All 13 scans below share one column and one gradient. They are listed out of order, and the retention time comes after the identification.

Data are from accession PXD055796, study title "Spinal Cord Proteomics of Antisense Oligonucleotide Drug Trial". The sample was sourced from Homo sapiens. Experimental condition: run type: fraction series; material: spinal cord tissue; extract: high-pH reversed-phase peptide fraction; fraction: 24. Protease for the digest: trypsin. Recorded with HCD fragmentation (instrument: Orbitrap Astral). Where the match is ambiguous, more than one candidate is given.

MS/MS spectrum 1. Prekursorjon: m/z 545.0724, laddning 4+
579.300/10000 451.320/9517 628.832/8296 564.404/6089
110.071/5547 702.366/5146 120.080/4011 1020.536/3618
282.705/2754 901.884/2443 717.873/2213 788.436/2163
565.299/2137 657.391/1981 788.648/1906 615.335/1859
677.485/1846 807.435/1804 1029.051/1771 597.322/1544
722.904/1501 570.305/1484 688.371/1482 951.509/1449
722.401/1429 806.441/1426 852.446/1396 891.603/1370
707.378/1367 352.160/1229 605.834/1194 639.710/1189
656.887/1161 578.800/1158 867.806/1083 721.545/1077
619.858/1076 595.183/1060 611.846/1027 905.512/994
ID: (+304.21)-LC(+57.02)EVVDHVFPLLK(+304.21)
Est. probability: 99%
Identified fragments: 110.071 = H immonium, 120.080 = F immonium, 282.705 = y2^2, 352.160 = internal VDH, 451.320 = y1, 564.404 = y2, 570.305 = b7-18^2, 579.300 = b7^2, 628.832 = b8^2, 677.485 = y3, 702.366 = b9^2, 707.378 = b3, 788.436 = b4-18, 806.441 = b4, 807.435 = b11^2, 905.512 = b5, 1020.536 = b6
Elution time: 14.5 minutes

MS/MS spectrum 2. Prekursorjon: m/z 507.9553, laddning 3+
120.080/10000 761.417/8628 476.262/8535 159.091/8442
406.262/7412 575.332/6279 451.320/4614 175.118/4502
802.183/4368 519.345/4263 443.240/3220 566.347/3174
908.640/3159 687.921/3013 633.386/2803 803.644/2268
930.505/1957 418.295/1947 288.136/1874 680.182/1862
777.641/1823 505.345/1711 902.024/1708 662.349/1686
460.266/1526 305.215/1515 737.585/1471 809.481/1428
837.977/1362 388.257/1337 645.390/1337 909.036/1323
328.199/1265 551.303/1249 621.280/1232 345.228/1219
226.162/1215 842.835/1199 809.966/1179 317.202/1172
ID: (+304.21)-TLNQWVMGIR
Est. probability: 99%
Identified fragments: 159.091 = W immonium, 175.118 = y1, 288.136 = internal VMG, 305.215 = tag ion, 328.199 = y3-17, 345.228 = y3, 406.262 = b1, 476.262 = y4, 519.345 = b2, 575.332 = y5, 633.386 = b3, 761.417 = y6, 930.505 = b5-17
Elution time: 10.2 minutes

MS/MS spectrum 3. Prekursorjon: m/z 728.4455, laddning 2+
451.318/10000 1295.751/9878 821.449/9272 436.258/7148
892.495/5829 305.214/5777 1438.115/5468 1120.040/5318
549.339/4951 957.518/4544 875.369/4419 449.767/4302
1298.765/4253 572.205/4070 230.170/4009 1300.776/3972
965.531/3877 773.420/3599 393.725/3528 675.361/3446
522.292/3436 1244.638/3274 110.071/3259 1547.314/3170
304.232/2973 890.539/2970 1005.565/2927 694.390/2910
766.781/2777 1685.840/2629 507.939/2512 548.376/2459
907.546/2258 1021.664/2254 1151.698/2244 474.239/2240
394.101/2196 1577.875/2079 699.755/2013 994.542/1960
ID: (+304.21)-MLSGQALK(+304.21)
Est. probability: 98%
Identified fragments: 305.214 = tag ion, 436.258 = b1, 451.318 = y1, 549.339 = b2, 821.449 = b5, 890.539 = y6-17, 892.495 = b6, 907.546 = y6, 1005.565 = b7
Elution time: 6.0 minutes

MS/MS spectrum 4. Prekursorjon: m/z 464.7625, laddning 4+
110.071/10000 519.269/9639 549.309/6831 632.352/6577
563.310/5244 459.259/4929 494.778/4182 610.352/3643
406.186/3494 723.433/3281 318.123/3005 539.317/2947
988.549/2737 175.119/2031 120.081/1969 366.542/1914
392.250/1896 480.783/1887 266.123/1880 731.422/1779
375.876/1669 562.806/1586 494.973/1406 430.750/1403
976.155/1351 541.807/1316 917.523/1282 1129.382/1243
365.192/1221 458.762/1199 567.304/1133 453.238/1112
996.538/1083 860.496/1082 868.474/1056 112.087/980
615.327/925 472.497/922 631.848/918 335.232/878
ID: (+304.21)-SFALHGAHVILAC(+57.02)R
Est. probability: 99%
Identified fragments: 110.071 = H immonium, 112.087 = R-17 immonium, 120.081 = F immonium, 175.119 = y1, 266.123 = internal HGA, 318.123 = y2-17, 365.192 = internal GAHV, 375.876 = b8^3, 392.250 = b1, 406.186 = y3, 430.750 = b5^2, 459.259 = b6^2, 494.778 = b7^2, 519.269 = y4, 539.317 = b2, 563.310 = b8^2, 567.304 = y10^2, 610.352 = b3, 615.327 = y5-17, 632.352 = y5, 723.433 = b4, 731.422 = y6, 860.496 = b5, 868.474 = y7, 917.523 = b6, 988.549 = b7, 996.538 = y9
Elution time: 4.7 minutes

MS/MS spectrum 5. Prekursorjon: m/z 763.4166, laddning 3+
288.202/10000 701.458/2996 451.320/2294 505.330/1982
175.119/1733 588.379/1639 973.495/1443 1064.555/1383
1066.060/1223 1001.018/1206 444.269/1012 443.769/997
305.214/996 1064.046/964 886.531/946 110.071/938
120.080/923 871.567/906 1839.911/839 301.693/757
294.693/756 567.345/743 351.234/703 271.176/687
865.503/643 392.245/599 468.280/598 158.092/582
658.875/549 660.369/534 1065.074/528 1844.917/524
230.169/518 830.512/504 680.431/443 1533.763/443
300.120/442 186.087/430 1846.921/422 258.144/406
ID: (+304.21)-YVLQGFFRPSETVGDLR
Est. probability: 99%
Identified fragments: 120.080 = F immonium, 158.092 = y1-17, 175.119 = y1, 186.087 = internal QG, 258.144 = internal TVG, 271.176 = y2-17, 288.202 = y2, 305.214 = tag ion, 468.280 = b1, 567.345 = b2, 660.369 = y6, 680.431 = b3, 865.503 = b5, 973.495 = y9, 1001.018 = b15^2
Elution time: 11.5 minutes

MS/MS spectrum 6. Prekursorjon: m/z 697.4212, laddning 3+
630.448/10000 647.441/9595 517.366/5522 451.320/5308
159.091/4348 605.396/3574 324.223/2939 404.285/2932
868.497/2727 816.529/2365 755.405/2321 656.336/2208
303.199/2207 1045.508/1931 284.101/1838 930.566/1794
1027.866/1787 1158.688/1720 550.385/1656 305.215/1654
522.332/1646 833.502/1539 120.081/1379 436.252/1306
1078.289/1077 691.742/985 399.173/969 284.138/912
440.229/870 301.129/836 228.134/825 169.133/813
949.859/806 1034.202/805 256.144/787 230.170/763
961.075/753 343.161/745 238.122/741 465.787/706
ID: (+304.21)-VLIWNLDVGEPVK(+304.21)
Est. probability: 99%
Identified fragments: 159.091 = W immonium, 228.134 = internal NL, 301.129 = internal WN, 305.215 = tag ion, 324.223 = y3^2, 343.161 = internal NLD, 404.285 = b1, 451.320 = y1, 517.366 = b2, 550.385 = y2, 630.448 = b3, 647.441 = y3, 691.742 = prec-17^3, 816.529 = b4, 833.502 = y5, 930.566 = b5, 1158.688 = b7
Probable co-eluting peptide: (+304.21)-MYGVLPWNAFPGK(+304.21), charge 3, m/z 696.72; its peaks: 605.396 = y3, 656.336 = b3, 755.405 = b4, 868.497 = b5
Elution time: 14.3 minutes

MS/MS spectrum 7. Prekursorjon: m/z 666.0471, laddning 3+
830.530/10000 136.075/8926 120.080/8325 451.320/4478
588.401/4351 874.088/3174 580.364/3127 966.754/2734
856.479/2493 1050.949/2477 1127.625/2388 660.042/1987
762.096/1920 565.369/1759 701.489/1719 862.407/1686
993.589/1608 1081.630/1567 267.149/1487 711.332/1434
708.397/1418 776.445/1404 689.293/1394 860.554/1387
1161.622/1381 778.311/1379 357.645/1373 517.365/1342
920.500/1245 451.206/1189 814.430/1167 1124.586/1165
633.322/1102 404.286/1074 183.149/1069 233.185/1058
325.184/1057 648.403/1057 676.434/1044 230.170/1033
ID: (+304.21)-VLALEYFFEEK(+304.21)
Est. probability: 99%
Identified fragments: 120.080 = F immonium, 136.075 = Y immonium, 404.286 = b1, 451.320 = y1, 517.365 = b2, 580.364 = y2, 588.401 = b3, 660.042 = prec-18^3, 701.489 = b4, 830.530 = b5, 856.479 = y4, 993.589 = b6
Elution time: 15.6 minutes

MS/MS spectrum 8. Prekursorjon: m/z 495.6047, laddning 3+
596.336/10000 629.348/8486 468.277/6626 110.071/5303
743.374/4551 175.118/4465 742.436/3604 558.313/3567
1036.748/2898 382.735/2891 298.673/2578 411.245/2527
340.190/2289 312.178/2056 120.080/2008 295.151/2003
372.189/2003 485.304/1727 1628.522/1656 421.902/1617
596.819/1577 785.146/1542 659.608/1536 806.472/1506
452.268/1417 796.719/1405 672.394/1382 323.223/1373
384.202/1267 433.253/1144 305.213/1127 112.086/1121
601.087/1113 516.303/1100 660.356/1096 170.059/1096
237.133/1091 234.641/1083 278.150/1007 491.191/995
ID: (+304.21)-YQM(+15.99)LAFVHR
Est. probability: 99%
Identified fragments: 110.071 = H immonium, 112.086 = R-17 immonium, 120.080 = F immonium, 175.118 = y1, 237.133 = internal VH, 295.151 = y2-17, 305.213 = tag ion, 312.178 = y2, 384.202 = internal FVH, 411.245 = y3, 468.277 = b1, 558.313 = y4, 596.336 = b2, 629.348 = y5, 742.436 = y6, 743.374 = b3
Elution time: 4.2 minutes

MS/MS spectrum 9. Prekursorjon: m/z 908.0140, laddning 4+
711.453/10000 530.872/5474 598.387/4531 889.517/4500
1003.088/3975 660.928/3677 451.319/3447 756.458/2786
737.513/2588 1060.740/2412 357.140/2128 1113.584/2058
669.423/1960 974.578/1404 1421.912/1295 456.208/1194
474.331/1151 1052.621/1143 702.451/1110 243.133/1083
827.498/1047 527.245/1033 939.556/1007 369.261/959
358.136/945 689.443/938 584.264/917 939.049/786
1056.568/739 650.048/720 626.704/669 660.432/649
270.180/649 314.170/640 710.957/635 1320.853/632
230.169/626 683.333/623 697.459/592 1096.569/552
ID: (+304.21)-K(+304.21)PLLPYTPGSDVAGVIEAVGDNASAFK(+304.21)
Est. probability: 99%
Identified fragments: 243.133 = internal IE, 270.180 = internal GVI, 314.170 = internal IEA, 357.140 = internal PGSD, 358.136 = internal GDNA, 369.261 = b1^2, 451.319 = y1, 456.208 = internal PGSDV, 474.331 = b3^2, 527.245 = internal PGSDVA, 530.872 = b4^2, 598.387 = y2, 660.928 = b6^2, 669.423 = y3, 702.451 = b7-18^2, 711.453 = b7^2, 737.513 = b1, 756.458 = y4, 827.498 = y5, 889.517 = b11^2, 939.049 = b12^2, 939.556 = b12^2 13C, 974.578 = b13^2, 1003.088 = b14^2, 1052.621 = b15^2, 1056.568 = y7, 1060.740 = b4, 1096.569 = y8-17, 1113.584 = y8, 1320.853 = b6, 1421.912 = b7
Elution time: 14.5 minutes

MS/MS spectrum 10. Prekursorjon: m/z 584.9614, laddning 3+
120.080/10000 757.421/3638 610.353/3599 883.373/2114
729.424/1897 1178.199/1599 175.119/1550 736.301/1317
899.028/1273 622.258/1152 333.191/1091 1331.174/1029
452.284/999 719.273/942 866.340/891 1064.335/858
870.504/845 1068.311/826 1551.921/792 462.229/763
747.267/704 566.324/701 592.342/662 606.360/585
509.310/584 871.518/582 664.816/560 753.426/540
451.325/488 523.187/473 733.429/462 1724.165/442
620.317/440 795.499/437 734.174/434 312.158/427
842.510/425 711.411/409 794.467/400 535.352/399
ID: (+304.21)-FGTFLFNC(+57.02)ESAR
Est. probability: 99%
Identified fragments: 120.080 = F immonium, 175.119 = y1, 333.191 = y3, 452.284 = b1, 462.229 = y4, 509.310 = b2, 592.342 = b3-18, 610.353 = b3, 622.258 = y5, 719.273 = y6-17, 729.424 = a4, 736.301 = y6, 757.421 = b4, 842.510 = a5, 866.340 = y7-17, 870.504 = b5, 883.373 = y7
Elution time: 11.3 minutes

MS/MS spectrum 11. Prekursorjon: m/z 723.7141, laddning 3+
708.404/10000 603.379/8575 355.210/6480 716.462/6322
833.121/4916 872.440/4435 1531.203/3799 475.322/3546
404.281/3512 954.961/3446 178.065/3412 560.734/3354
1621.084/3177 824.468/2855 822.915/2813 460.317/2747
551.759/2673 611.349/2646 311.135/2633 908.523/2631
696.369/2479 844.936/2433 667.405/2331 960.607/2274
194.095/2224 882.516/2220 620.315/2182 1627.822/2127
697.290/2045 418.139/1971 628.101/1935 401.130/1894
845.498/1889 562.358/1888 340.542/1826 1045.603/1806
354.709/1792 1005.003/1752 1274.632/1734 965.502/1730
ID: (+304.21)-VAQLEAQC(+57.02)QEPC(+57.02)K(+304.21)
Est. probability: 99%
Identified fragments: 354.709 = y3^2, 404.281 = b1, 418.139 = internal C(+57.02)QE, 475.322 = b2, 603.379 = b3, 611.349 = y2, 708.404 = y3, 716.462 = b4, 845.498 = b5, 965.502 = y5
Elution time: 4.7 minutes

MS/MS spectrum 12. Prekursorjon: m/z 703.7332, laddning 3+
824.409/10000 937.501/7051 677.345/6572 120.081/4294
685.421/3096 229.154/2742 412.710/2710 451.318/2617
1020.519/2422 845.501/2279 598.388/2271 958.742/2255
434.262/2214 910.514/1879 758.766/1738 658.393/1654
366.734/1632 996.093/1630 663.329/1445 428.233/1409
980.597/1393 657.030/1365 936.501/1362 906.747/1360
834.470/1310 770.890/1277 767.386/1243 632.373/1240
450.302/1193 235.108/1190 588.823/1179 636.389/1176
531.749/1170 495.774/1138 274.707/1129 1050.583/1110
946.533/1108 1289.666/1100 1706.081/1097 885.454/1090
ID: (+304.21)-EGADFILLNFSFK(+304.21)
Est. probability: 99%
Identified fragments: 120.081 = F immonium, 235.108 = internal FS, 434.262 = b1, 451.318 = y1, 598.388 = y2, 677.345 = b4, 685.421 = y3, 824.409 = b5, 937.501 = b6, 946.533 = y5, 1050.583 = b7
Elution time: 15.5 minutes

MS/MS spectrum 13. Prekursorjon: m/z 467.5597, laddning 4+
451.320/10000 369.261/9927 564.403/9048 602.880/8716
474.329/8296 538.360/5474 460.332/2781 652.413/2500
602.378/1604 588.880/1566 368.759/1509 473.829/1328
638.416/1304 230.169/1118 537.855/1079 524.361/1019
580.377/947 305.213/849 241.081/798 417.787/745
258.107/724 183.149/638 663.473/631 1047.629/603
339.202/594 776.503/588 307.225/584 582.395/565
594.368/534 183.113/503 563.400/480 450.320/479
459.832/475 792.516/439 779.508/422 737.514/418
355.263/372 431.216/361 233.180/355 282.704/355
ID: (+304.21)-K(+304.21)PIQEVLK(+304.21)
Est. probability: 99%
Identified fragments: 258.107 = internal QE, 282.704 = y2^2, 305.213 = tag ion, 339.202 = internal PIQ, 369.261 = b1^2, 417.787 = b2^2, 451.320 = y1, 474.329 = b3^2, 538.360 = b4^2, 564.403 = y2, 594.368 = b5-17^2, 602.880 = b5^2, 652.413 = b6^2, 663.473 = y3, 737.514 = b1, 792.516 = y4
Elution time: 6.0 minutes